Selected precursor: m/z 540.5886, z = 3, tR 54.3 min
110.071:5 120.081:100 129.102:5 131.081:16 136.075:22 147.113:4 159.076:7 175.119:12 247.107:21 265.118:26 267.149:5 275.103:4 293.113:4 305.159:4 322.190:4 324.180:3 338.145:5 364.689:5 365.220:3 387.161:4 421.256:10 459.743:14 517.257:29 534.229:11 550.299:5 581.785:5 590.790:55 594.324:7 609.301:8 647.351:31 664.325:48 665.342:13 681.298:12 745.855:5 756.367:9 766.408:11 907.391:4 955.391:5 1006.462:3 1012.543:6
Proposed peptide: EYFFDRDPEVFR
ID confidence: 0.99
Modifications: none
Elemental formula: C76H102N18O22
Monoisotopic mass: 1618.7416 Da
Matched intensity: 73%
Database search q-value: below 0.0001
Precursor neutral mass: 1618.744 Da
Order not shown by the fragments: R6-D7
Peak assignments: 175.12 y1; 322.19 y2; 421.26 y3; 550.30 y4; 647.35 y5; 324.18 y5^2; 459.74 y7^2; 517.26 y8^2; 590.79 y9^2; 664.33 y10^2; 745.86 y11^2; 293.11 b2; 305.16 y2-17; 581.79 y9-18^2; 275.10 b2-18; 955.39 b7-18; 265.12 a2; 387.16 int(DRD); 534.23 int(FDRD); 120.08 immonium F; 136.08 immonium Y

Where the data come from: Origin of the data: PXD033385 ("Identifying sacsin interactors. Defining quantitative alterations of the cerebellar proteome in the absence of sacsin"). Organisms in this study: Homo sapiens and Mus musculus. Experimental condition: strain: C57BL/6; material: cerebellum; genotype: Sacs knockout; extract: whole tissue lysate (8 M urea); method: Orbitrap Exploris 480. The proteins underwent trypsin digestion. Peptides were fragmented with HCD.